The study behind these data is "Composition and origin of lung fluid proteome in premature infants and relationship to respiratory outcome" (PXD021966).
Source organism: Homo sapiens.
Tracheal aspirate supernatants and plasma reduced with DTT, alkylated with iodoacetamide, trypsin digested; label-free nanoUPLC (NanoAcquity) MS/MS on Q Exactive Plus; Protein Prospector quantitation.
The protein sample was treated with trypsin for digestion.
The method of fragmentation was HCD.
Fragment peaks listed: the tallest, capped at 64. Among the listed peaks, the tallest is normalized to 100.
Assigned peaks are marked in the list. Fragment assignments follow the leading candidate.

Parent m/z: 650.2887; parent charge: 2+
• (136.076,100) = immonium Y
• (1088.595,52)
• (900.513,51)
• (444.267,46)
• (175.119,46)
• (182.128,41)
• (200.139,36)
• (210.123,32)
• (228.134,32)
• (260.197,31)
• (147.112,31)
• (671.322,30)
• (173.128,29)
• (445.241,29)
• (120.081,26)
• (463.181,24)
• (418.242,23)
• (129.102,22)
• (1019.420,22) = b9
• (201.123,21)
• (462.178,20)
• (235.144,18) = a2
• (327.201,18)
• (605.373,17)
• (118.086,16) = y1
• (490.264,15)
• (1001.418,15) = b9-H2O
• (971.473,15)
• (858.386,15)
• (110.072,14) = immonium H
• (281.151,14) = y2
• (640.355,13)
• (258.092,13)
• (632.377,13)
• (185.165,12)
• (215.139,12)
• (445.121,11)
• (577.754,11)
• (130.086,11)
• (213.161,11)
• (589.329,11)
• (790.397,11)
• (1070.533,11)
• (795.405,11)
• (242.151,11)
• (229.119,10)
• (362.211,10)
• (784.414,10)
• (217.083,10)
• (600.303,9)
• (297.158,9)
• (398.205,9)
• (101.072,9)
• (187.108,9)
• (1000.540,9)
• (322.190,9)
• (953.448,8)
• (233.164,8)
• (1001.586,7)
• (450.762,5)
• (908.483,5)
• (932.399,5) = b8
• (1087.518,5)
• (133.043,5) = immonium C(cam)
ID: VYDLHGSC(+57.02)SYV
Posterior probability: 50%
Alternative assignments: another sequence or form - 50%